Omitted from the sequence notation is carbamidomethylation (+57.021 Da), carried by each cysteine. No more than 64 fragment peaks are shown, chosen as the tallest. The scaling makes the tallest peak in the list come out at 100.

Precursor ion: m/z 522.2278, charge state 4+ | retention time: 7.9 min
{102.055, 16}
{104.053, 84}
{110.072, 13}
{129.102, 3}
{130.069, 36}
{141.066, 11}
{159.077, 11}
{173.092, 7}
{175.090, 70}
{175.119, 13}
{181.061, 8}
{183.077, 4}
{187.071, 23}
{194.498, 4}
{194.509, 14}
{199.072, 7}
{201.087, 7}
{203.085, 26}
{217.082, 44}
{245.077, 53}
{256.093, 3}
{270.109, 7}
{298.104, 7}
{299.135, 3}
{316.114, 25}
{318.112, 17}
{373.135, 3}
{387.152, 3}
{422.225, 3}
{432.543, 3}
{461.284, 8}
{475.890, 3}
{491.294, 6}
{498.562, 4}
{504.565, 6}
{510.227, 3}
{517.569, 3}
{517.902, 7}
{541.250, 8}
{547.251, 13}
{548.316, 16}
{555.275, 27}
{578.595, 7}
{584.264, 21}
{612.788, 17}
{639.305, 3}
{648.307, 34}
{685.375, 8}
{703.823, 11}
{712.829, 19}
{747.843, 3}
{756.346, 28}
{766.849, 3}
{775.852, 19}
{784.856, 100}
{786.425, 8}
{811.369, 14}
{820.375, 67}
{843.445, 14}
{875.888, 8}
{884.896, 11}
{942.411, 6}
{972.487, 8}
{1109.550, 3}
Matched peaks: [(461.284, "y4"), (548.316, "y5 +S"), (685.375, "y6 +H"), (786.425, "y7 +T"), (843.445, "y8 +G"), (422.225, "y8^2"), (972.487, "y9 +E"), (1109.550, "y10 +H"), (555.275, "y10^2"), (612.788, "y11^2 +D"), (648.307, "y12^2 +A"), (432.543, "y12^3"), (712.829, "y13^2 +E"), (756.346, "y14^2 +S"), (504.565, "y14^3"), (784.856, "y15^2 +G"), (820.375, "y16^2 +A"), (547.251, "y16^3"), (884.896, "y17^2 +E"), (942.411, "y18^2 +D"), (203.085, "b2 +MA"), (318.112, "b3 +D"), (639.305, "y12-H2O^2"), (703.823, "y13-H2O^2"), (775.852, "y15-H2O^2"), (811.369, "y16-H2O^2"), (875.888, "y17-H2O^2"), (175.090, "a2"), (141.066, "int(GT-H2O)"), (159.077, "int(GT)"), (173.092, "int(EA-CO)"), (183.077, "int(EA-H2O)"), (187.071, "int(AD)"), (199.072, "int(SE-H2O)"), (201.087, "int(EA)"), (217.082, "int(SE)"), (245.077, "int(DE)"), (298.104, "int(ADE-H2O)"), (316.114, "int(ADE)"), (373.135, "int(DEAG)"), (387.152, "int(ADEA)"), (102.055, "immonium E"), (104.053, "immonium M"), (110.072, "immonium H")]
Best match: MADEAGSEADHEGTHSTKRG, high, 99%
Chemical formula: C81H128N28O35S
Monoisotopic mass: 2084.8818 Da
Matched intensity: 85%
Source protein: Fibrinogen alpha chain (FGA, P02671)
Protein positions: 603-622
Organism: Homo sapiens
Neutral mass: 2084.882 Da
Residues whose order the peaks leave open: M1-A2, T17-G20

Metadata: The sample was sourced from Homo sapiens. Experimental condition: material: blood plasma; clinical group: obesity; extract: undepleted plasma digest. The experiment used HCD for fragmentation.